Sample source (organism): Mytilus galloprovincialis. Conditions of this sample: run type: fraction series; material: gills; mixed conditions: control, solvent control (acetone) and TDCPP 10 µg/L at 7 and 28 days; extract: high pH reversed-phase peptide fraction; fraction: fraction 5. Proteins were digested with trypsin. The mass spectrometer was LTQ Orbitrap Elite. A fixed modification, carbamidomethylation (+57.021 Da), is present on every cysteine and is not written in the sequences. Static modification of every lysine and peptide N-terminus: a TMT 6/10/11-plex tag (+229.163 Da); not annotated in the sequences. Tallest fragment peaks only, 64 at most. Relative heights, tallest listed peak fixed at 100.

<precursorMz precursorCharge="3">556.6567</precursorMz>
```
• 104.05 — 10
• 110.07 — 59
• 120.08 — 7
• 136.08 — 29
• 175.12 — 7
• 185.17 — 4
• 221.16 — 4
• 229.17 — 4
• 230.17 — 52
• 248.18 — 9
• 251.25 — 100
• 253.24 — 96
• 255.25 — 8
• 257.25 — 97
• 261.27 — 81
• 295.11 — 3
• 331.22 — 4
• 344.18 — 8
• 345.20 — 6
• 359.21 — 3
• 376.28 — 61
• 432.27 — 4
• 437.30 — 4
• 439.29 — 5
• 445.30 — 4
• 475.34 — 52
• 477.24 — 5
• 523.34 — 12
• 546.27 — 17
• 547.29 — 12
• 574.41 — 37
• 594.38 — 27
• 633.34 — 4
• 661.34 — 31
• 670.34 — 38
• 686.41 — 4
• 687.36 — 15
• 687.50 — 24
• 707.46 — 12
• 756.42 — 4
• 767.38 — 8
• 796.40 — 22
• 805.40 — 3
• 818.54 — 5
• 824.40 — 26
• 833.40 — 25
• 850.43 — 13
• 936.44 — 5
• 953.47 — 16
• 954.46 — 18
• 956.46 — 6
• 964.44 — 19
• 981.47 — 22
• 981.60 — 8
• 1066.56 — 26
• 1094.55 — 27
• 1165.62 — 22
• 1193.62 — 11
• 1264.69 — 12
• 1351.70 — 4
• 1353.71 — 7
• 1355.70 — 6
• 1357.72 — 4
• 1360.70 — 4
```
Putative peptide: ERGDYMLVVK
Est. probability: 0.99
PTMs: only the fixed ones
Chemical formula: C69[13C]8H128N16[15N]2O20S
Calculated mass: 1666.9482 Da
Precursor mass error: +0.0 ppm
Backbone bonds with an ion: 7 of 9
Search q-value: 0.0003
Source protein: Calponin-homology (CH) domain-containing protein (MGAL_10B092334B, A0A8B6CEG0)
Organism: Mytilus galloprovincialis
Measured neutral mass: 1666.948 Da
Residues the ladder does not order: R2-D4
Peaks accounted for: {"y1": 376.28, "y2": 475.34, "y3": 574.41, "y4": 687.50, "y5": 818.54, "y6": 981.60, "b1": 359.21, "b4": 687.36, "b4^2": 344.18, "b5": 850.43, "b6": 981.47, "b7": 1094.55, "b8": 1193.62, "b4-NH3": 670.34, "b5-NH3": 833.40, "b6-NH3": 964.44, "a1": 331.22, "a6": 953.47, "a7": 1066.56, "a8": 1165.62, "Imm-M": 104.05, "Imm-Y": 136.08, "tag ion": 230.17}